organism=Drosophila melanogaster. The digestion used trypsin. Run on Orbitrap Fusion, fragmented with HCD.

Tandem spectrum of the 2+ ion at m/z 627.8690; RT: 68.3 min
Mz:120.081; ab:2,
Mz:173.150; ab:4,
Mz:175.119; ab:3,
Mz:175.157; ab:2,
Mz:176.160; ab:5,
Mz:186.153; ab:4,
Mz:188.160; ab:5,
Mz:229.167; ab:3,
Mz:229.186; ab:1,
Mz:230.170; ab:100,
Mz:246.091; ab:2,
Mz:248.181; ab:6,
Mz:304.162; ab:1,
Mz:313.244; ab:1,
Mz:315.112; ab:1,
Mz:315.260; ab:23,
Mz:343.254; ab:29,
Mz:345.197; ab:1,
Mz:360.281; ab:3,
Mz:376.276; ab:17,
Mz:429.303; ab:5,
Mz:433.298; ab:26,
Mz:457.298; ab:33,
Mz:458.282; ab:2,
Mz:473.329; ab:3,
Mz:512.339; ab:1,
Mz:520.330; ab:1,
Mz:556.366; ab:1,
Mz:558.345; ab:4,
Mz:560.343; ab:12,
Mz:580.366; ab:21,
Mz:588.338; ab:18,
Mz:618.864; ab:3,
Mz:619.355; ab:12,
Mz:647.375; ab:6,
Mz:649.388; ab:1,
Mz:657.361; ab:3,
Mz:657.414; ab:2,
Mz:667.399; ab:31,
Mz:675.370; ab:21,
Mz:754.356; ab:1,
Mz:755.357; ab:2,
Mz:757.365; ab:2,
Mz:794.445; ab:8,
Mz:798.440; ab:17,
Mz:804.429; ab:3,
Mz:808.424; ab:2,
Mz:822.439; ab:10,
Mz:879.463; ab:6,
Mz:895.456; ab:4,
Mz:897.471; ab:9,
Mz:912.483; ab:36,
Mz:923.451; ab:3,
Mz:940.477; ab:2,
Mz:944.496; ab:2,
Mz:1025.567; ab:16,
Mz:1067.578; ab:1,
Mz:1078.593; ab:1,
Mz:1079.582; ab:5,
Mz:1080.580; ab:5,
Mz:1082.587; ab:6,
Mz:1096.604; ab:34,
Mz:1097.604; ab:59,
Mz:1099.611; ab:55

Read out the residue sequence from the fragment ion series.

The neutral mass calculated from the precursor m/z 627.8690 and charge 2+ is 1253.723 Da.

Reading from the C-terminal end, the y series starts at water plus a proton (19.018):
y1 376.276: +357.258 = K(+229.16)
y2 433.298: +57.022 = G
y3 580.366: +147.068 = F
y4 667.399: +87.033 = S
y5 798.440: +131.041 = M
y6 912.483: +114.043 = N
Remainder from the last y ion to MH+: 342.25 = L/I with the terminal +229.16

b ions in order from the N-terminus, measured from a proton (1.007):
b1 343.254: +342.247 = L/I with the terminal +229.16
b2 457.298: +114.044 = N
b3 588.338: +131.040 = M
b4 675.370: +87.032 = S
b5 822.439: +147.069 = F
b6 879.463: +57.024 = G
Last b ion to whole peptide (MH+, less water): 357.26 = K(+229.16)

The matched peptide is (+229.16)-LNMSFGK(+229.16), calculated mass 1253.721 Da. The steps do not tell L from I, so the letters chosen there are not shown by the ladders.

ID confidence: confident
Peak identities: 376.276 y1 +K(+229.16); 433.298 y2 +G; 580.366 y3 +F; 667.399 y4 +S; 798.440 y5 +M; 912.483 y6 +N; 343.254 b1 +(+229.16)-L; 457.298 b2 +N; 588.338 b3 +M; 675.370 b4 +S; 822.439 b5 +F; 879.463 b6 +G; 649.388 y4-18; 895.456 y6-17; 657.361 b4-18; 804.429 b5-18; 315.260 a1; 429.303 a2; 560.343 a3; 647.375 a4; 794.445 a5; 618.864 prec-18(2+); 619.355 prec-17(2+); 246.091 internal-NM; 120.081 immonium F; 230.170 tag ion